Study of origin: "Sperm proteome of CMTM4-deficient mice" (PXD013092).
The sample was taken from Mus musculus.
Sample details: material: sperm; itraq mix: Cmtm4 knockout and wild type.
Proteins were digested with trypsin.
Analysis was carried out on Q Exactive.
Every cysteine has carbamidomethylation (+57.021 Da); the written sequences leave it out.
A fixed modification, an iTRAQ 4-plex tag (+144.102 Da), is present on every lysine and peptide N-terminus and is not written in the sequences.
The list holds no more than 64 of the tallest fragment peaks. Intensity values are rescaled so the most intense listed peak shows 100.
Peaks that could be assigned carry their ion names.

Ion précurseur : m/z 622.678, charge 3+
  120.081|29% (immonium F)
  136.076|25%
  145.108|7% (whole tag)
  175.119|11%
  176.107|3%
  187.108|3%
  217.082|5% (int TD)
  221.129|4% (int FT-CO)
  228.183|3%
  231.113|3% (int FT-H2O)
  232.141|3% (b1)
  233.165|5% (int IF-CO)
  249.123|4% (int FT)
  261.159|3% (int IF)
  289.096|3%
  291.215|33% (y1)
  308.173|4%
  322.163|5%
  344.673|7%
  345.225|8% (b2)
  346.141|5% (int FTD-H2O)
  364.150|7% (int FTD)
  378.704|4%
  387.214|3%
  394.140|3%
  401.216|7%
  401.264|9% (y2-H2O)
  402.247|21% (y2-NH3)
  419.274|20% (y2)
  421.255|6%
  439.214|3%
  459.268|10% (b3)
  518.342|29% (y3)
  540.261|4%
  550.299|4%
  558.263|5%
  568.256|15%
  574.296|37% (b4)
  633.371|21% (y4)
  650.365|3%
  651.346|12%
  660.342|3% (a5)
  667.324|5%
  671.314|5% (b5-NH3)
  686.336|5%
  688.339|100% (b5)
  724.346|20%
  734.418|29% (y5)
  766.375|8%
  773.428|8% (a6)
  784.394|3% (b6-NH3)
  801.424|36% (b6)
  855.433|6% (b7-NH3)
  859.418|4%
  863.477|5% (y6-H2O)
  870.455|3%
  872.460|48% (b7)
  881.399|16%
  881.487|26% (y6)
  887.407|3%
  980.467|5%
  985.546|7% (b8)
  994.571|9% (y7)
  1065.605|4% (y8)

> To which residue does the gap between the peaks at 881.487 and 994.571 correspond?
The gap amounts to 113.084; the matching residue is leucine or isoleucine (L/I) at residue mass 113.084.

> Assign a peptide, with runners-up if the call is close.
SINDNIAIFTDVQK - firm

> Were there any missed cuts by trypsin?
Zero.

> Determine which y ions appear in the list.
y1, y2, y3, y4, y5, y6, y7 and y8.